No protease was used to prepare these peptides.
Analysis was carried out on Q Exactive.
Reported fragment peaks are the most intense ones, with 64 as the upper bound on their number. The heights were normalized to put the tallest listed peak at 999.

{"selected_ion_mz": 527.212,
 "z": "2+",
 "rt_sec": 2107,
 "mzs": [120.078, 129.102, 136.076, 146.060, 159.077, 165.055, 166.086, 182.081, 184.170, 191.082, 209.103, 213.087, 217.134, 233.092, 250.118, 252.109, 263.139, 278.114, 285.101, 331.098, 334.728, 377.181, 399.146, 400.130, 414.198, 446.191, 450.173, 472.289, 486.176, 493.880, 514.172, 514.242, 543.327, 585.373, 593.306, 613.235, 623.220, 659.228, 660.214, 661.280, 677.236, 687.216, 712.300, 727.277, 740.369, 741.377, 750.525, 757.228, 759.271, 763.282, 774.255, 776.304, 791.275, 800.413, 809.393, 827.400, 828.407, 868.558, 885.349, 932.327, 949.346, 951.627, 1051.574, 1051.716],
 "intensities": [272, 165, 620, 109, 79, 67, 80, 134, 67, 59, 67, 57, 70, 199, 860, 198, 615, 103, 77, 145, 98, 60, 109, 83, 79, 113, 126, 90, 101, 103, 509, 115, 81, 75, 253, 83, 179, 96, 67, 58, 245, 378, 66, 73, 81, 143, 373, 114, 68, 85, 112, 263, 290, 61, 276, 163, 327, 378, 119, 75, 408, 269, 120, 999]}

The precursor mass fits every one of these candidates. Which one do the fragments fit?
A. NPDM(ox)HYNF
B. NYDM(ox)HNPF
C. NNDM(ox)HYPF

Answer: B

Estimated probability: 99%
Explained peaks: 250.118 a2, 136.076 Y immonium, 263.139 y2, 514.172 int(DM(ox)HN), 791.275 b6, 776.304 y6, 677.236 b5, 514.242 y4, 774.255 b6-NH3, 399.146 int(M(ox)HN), 278.114 b2, 659.228 b5-H2O, 763.282 a6, 400.130 int(DM(ox)H), 613.235 b5-CH4SO, 166.086 y1, 727.277 b6-CH4SO, 759.271 y6-NH3, 660.214 b5-NH3, 377.181 y3, 661.280 y5